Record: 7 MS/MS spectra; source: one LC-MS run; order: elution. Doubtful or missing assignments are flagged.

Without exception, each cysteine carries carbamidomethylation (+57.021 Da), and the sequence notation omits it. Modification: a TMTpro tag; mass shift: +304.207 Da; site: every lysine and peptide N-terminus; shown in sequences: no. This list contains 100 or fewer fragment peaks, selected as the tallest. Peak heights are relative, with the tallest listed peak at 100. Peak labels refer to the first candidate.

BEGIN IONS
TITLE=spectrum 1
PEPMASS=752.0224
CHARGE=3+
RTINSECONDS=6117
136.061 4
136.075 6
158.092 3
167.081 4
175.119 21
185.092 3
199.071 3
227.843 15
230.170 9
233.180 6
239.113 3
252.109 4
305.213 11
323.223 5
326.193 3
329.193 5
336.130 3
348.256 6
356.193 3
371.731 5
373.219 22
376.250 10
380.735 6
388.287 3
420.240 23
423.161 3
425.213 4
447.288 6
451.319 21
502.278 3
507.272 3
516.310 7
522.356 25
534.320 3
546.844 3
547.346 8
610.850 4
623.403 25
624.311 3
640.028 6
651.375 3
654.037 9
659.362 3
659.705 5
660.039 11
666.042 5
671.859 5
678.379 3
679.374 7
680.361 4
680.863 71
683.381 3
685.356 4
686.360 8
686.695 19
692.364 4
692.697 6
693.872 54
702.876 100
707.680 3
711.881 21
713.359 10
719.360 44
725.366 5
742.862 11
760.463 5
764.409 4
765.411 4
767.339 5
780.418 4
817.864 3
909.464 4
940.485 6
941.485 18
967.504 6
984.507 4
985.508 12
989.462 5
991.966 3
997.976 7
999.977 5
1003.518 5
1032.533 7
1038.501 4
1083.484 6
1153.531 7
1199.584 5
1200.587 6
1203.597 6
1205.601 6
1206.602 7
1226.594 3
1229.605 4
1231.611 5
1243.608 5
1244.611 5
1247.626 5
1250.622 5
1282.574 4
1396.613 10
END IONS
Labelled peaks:
- immonium Y, 136.075
- cleaved tag, 305.213
- a1, 348.256
- y4-18^2, 371.731
- b1, 376.250
- y4^2, 380.735
- b2, 447.288
- y1, 451.319
- y6^2, 502.278
- b3-18, 516.310
- y2, 522.356
- b3, 534.320
- y3, 623.403
- y8^2, 624.311
- b4-18, 679.374
- parent-98^3, 719.360
- y4, 760.463
- b11-98^2, 767.339
- b5-98, 780.418
- b12-98^2, 817.864
- b6-98, 909.464
- b7-98, 1038.501
- b8-98, 1153.531
- y8-18, 1229.605
- y8, 1247.626
- b9-98, 1282.574
- b10-98, 1396.613
Match: AASYT(ph)EEDENHTAK
Estimated confidence: about even, 60%
Other candidates: AAS(ph)YTEEDENHTAK [about even, 40%]
The site of the modification is ambiguous.

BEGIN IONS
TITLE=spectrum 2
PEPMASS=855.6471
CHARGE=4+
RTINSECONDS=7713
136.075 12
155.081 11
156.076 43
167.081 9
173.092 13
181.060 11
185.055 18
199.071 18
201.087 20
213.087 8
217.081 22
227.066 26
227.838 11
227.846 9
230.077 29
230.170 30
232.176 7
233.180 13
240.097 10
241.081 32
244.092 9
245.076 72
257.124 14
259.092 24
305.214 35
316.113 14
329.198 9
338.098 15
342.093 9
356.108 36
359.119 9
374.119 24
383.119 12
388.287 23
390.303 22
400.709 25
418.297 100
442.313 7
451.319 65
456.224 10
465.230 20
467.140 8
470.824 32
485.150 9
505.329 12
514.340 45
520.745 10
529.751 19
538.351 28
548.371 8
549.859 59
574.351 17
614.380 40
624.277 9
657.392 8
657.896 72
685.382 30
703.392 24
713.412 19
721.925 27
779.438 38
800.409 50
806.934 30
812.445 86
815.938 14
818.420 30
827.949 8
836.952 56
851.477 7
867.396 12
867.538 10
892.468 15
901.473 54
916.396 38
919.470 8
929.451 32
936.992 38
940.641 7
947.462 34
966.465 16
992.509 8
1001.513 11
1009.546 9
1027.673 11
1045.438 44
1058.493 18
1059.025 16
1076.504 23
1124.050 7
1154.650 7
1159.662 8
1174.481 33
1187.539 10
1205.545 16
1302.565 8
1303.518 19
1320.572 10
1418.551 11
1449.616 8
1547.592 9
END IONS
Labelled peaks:
- internal EA-28, 173.092
- internal SE-18, 199.071
- internal EA, 201.087
- internal SE, 217.081
- internal ED-18, 227.066
- internal EE-18, 241.081
- internal DQ, 244.092
- internal ED, 245.076
- internal EE, 259.092
- cleaved tag, 305.214
- internal DEA, 316.113
- internal EDE-18, 356.108
- internal DDQ, 359.119
- internal EDE, 374.119
- a1, 390.303
- b1, 418.297
- y2^2, 442.313
- y1, 451.319
- y3^2, 470.824
- b2, 505.329
- y4^2, 514.340
- y5^2, 549.859
- b3-98, 574.351
- y6^2, 614.380
- y7^2, 657.896
- b4-98, 703.392
- y8-17^2, 713.412
- y8^2, 721.925
- y9^2, 779.438
- b5-98, 818.420
- y10-18^2, 827.949
- y10^2, 836.952
- y11-18^2, 892.468
- y11^2, 901.473
- b5, 916.396
- y12^2, 936.992
- y3, 940.641
- b6-98, 947.462
- y13-18^2, 992.509
- y13^2, 1001.513
- y4, 1027.673
- b6, 1045.438
- y14^2, 1059.025
- b7-98, 1076.504
- b7, 1174.481
- b8-98, 1205.545
- b8, 1303.518
- b9-98, 1320.572
- b9, 1418.551
- b10-98, 1449.616
- b10, 1547.592
Match: LSS(ph)EDEEEDEAEDDQSEASGKK
Estimated confidence: highly likely, 95%
Other candidates: none
Molecular formula: C118[13C]21H223N28[15N]6O62P; Stretches of unproven order: S3-D5

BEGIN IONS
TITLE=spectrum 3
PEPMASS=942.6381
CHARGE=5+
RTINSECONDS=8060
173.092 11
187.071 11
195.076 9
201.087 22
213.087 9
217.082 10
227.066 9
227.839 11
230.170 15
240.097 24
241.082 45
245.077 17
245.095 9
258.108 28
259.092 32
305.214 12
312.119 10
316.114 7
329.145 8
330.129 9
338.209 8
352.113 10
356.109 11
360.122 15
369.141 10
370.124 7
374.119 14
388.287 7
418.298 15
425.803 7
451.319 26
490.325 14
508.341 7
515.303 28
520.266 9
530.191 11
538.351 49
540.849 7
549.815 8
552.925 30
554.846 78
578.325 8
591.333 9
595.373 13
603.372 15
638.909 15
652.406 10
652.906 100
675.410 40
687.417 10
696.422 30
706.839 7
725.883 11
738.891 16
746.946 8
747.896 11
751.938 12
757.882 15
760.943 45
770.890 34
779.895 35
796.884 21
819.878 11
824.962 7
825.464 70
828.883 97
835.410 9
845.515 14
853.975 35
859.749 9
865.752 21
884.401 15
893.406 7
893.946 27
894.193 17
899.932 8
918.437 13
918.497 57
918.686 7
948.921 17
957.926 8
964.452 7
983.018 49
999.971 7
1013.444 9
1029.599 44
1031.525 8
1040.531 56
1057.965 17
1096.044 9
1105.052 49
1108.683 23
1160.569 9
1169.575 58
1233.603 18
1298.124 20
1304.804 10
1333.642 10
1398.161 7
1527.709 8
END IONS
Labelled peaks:
- internal EA-28, 173.092
- internal EG, 187.071
- internal EA, 201.087
- internal SE, 217.082
- internal ED-18, 227.066
- internal EQ-18, 240.097
- internal EE-18, 241.082
- internal ED, 245.077
- internal PM(ox), 245.095
- internal EQ, 258.108
- internal EE, 259.092
- cleaved tag, 305.214
- internal EAE-18, 312.119
- internal EEG, 316.114
- internal QEA, 329.145
- internal EAE, 330.129
- y3^2, 338.209
- internal EED-18, 356.109
- internal PM(ox)D, 360.122
- internal EED, 374.119
- b1, 418.298
- b2^2, 425.803
- y1, 451.319
- b3^2, 490.325
- y7^2, 515.303
- y2, 538.351
- y8-98^2, 549.815
- y12^3, 552.925
- b4^2, 554.846
- b5^2, 603.372
- b6^2, 652.906
- y3, 675.410
- b7-18^2, 687.417
- b7^2, 696.422
- y10^2, 706.839
- b8-18^2, 751.938
- b8^2, 760.943
- y12-98^2, 779.895
- y12-64^2, 796.884
- y12-18^2, 819.878
- b9^2, 825.464
- y12^2, 828.883
- y5, 845.515
- b10^2, 853.975
- y13-18^2, 884.401
- y13^2, 893.406
- b11^2, 918.497
- y14-18^2, 948.921
- y14^2, 957.926
- b12^2, 983.018
- y15-18^2, 1013.444
- y7, 1029.599
- b13-18^2, 1031.525
- b13^2, 1040.531
- y16^2, 1057.965
- b14-18^2, 1096.044
- b14^2, 1105.052
- b4, 1108.683
- b15-18^2, 1160.569
- b15^2, 1169.575
- b16^2, 1233.603
- b17^2, 1298.124
- b6, 1304.804
- b18^2, 1333.642
- b19^2, 1398.161
Match: IKEEPVSEEGEEDEEQEAEEEPM(ox)DTS(ph)PSGLHSK
Estimated confidence: highly likely, 95%
Other candidates: none
Molecular formula: C175[13C]21H310N41[15N]6O81PS; Stretches of unproven order: P22-M23, D24-S26, P27-S28, G29-L30

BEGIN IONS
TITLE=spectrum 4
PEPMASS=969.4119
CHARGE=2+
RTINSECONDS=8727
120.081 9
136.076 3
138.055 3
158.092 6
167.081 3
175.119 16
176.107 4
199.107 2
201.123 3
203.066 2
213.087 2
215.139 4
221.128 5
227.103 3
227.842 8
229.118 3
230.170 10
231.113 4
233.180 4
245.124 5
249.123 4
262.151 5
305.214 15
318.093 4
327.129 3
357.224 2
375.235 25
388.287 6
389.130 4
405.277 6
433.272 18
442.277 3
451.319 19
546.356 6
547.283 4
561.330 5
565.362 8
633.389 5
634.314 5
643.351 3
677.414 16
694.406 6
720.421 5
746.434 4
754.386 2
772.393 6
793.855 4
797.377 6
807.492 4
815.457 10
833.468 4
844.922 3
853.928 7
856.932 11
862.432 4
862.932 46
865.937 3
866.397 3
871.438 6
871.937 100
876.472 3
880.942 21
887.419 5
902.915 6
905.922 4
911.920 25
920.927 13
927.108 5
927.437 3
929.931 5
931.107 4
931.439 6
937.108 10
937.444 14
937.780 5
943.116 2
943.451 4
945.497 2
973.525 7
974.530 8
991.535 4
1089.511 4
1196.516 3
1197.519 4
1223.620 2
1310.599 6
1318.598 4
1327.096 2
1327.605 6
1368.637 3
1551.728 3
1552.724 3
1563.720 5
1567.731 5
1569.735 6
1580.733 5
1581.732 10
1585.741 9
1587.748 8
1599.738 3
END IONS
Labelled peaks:
- immonium Y, 136.076
- y1-17, 158.092
- y1, 175.119
- y2-17, 245.124
- y2, 262.151
- cleaved tag, 305.214
- y3-18, 357.224
- y3, 375.235
- a1, 405.277
- b1, 433.272
- b2, 546.356
- y5, 547.283
- b3, 633.389
- y6, 634.314
- b4, 720.421
- y7, 797.377
- y8-98, 866.397
- b6-98, 876.472
- b5, 887.419
Match: QLSSS(ph)SS(ph)YSGDISR
Estimated confidence: more likely than not, 70%
Other candidates: QLSSSS(ph)S(ph)YSGDISR [less likely, 15%]; QLSS(ph)SSS(ph)YSGDISR [less likely, 10%]
The site of the modification is ambiguous.

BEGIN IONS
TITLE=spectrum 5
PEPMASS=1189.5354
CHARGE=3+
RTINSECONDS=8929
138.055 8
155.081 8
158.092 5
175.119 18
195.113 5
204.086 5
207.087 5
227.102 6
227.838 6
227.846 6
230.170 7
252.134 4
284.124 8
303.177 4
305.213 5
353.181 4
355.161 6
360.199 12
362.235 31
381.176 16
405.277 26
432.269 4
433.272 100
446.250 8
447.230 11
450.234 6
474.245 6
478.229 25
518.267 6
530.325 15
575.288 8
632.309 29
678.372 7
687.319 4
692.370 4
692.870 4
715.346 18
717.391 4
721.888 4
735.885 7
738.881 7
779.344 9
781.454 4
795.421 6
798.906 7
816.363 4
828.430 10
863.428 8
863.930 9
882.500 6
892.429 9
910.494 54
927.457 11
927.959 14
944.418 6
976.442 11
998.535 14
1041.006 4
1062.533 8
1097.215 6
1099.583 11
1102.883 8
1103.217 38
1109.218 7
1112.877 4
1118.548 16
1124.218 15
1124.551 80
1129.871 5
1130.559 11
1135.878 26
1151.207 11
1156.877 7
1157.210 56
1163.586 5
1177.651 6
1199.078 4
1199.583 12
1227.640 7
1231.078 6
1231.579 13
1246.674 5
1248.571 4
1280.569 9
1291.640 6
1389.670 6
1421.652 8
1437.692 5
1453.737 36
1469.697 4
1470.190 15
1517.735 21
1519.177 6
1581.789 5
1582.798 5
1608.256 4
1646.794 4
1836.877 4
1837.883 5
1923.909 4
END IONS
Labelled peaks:
- y1-17, 158.092
- y1, 175.119
- internal PPG, 252.134
- internal PGE, 284.124
- y3, 303.177
- cleaved tag, 305.213
- internal EQP, 355.161
- y4, 360.199
- b1, 362.235
- internal PPGE, 381.176
- a2, 405.277
- b2, 433.272
- y5, 447.230
- internal PPPGE, 478.229
- y6, 518.267
- b3, 530.325
- y7, 575.288
- y8, 632.309
- b12-98^2, 692.370
- b12-98^2 M+1, 692.870
- y9-64, 715.346
- b13-98^2, 735.885
- y9, 779.344
- b6, 781.454
- y10-64, 828.430
- a7, 882.500
- y10, 892.429
- b7, 910.494
- b17-98^2, 976.442
- y12-64, 998.535
- y12, 1062.533
- y13-64, 1099.583
- parent-98^3, 1156.877
- y13, 1163.586
- b10, 1177.651
- y14-64, 1227.640
- b11-98, 1246.674
- y14, 1291.640
- y16-64, 1453.737
- y16, 1517.735
- y17-64, 1581.789
- y17-64 M+1, 1582.798
Match: GAPPPGEPGLS(ph)HSGS(ph)EQPEQTGLLM(ox)GGASGGAR
Estimated confidence: highly likely, 85%
Other candidates: GAPPPGEPGLS(ph)HS(ph)GSEQPEQTGLLM(ox)GGASGGAR [less likely, 10%]
The site of the modification is ambiguous.
Molecular formula: C136[13C]7H231N41[15N]2O57P2S; Stretches of unproven order: P4-G6, P8-L10, S11-Q17, P18-E19, G22-L23, G31-A32

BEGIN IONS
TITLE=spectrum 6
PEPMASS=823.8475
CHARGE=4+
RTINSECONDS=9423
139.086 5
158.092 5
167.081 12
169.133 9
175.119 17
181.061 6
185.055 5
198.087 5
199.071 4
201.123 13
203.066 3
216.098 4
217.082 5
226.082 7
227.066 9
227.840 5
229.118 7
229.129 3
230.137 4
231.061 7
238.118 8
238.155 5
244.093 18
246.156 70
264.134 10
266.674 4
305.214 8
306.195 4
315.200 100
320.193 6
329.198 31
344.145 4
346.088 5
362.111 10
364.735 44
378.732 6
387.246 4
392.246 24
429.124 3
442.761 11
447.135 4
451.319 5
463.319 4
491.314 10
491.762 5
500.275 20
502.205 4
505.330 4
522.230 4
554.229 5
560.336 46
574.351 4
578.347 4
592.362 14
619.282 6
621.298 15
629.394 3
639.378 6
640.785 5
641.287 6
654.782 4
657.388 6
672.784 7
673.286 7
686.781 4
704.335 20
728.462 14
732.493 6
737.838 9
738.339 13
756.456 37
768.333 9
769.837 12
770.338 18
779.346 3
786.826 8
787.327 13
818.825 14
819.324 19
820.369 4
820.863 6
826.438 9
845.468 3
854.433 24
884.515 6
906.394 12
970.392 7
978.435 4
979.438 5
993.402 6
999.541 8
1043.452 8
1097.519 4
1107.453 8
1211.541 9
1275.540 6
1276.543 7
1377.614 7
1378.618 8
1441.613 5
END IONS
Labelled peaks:
- y1-17, 158.092
- y1, 175.119
- y2-17, 229.129
- y2, 246.156
- cleaved tag, 305.214
- internal DLD, 344.145
- internal DDD, 346.088
- internal PPS(ph), 362.111
- b1, 392.246
- internal DDDT, 447.135
- a2, 463.319
- b2, 491.314
- y9-64^2, 522.230
- y9^2, 554.229
- b3-98, 560.336
- y5, 621.298
- b4-98, 657.388
- y12-98^2, 672.784
- y12-98^2 M+1, 673.286
- y6-64, 704.335
- b5-98, 756.456
- y6, 768.333
- y14-98^2, 769.837
- y14-98^2 M+1, 770.338
- y14-64^2, 786.826
- y14-64^2 M+1, 787.327
- y14^2, 818.825
- y14^2 M+1, 819.324
- y15-98^2, 820.369
- y15-98^2 M+1, 820.863
- a5, 826.438
- b5, 854.433
- b6-98, 884.515
- y8-64, 906.394
- y8, 970.392
- b7-98, 999.541
- y9-64, 1043.452
- b7, 1097.519
- y9, 1107.453
- y11-64, 1211.541
- y11, 1275.540
- y11 M+1, 1276.543
- y13-98, 1441.613
Match: SVS(ph)PVQDLDDDTPPS(ph)PAHSDM(ox)PYDAR
Estimated confidence: almost certain, 99%
Other candidates: none
Molecular formula: C126[13C]7H205N33[15N]2O56P2S; Stretches of unproven order: S3-V5, Q6-D7, L8-T12, P13-S15, P16-A17, S19-D20, P22-D24

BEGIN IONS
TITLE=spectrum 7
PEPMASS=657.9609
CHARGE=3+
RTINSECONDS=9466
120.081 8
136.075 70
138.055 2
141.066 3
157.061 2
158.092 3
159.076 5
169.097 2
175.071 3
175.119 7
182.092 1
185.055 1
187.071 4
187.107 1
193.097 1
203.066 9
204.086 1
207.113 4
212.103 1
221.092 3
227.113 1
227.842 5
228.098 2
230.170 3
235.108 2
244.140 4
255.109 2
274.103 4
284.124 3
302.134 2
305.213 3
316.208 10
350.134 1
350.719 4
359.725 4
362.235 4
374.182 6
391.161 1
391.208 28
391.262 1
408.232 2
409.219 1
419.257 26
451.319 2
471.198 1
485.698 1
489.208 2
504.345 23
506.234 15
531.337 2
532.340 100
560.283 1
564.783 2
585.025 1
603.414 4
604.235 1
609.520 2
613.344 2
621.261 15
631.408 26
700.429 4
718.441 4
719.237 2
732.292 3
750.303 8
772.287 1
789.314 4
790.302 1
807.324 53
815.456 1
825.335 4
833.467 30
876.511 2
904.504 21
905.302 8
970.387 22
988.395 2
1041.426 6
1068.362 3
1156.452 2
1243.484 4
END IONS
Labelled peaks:
- immonium F, 120.081
- immonium Y, 136.075
- y1-17, 158.092
- internal DA-28, 159.076
- internal VS-18, 169.097
- internal SD-28, 175.071
- y1, 175.119
- internal SD-18, 185.055
- internal DA, 187.071
- internal VS, 187.107
- internal YG-28, 193.097
- internal SD, 203.066
- internal AY-28, 207.113
- internal YG, 221.092
- internal AY, 235.108
- y2-98, 244.140
- internal SDA, 274.103
- internal VSD-18, 284.124
- internal VSD, 302.134
- cleaved tag, 305.213
- internal DAY, 350.134
- b1, 362.235
- y3-98, 391.208
- a2, 391.262
- b2, 419.257
- y8-98^2, 485.698
- a3, 504.345
- y4-98, 506.234
- b3, 532.340
- a4, 603.414
- y5-98, 621.261
- b4, 631.408
- b5-18, 700.429
- b5, 718.441
- y5, 719.237
- y6-98, 750.303
- y7-98, 807.324
- b6-18, 815.456
- b6, 833.467
- a7, 876.511
- b7, 904.504
- y7, 905.302
- y8-98, 970.387
- y9-98, 1041.426
- y8, 1068.362
- y10-98, 1156.452
- y11-98, 1243.484
Match: GGLVSDAYGEDDFS(ph)R
Estimated confidence: almost certain, 99%
Other candidates: none
Molecular formula: C75[13C]7H124N19[15N]2O33P; Stretches of unproven order: G9-E10, D11-S14

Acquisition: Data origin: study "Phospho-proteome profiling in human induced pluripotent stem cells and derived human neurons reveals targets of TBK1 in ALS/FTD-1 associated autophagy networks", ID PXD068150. Organism: Homo sapiens. Cell pellets lysed in guanidine HCl, reduced, alkylated, LysC/trypsin digested, TMTpro 18-plex labelled and pooled; TiO2 phosphopeptide enrichment with flow-through kept; high-pH reversed-phase fractionation; Orbitrap LC-MS/MS with HCD MS2. The sample: method: TMTpro 18-plex, Orbitrap HCD MS2. enzyme=trypsin. Fragmented using HCD.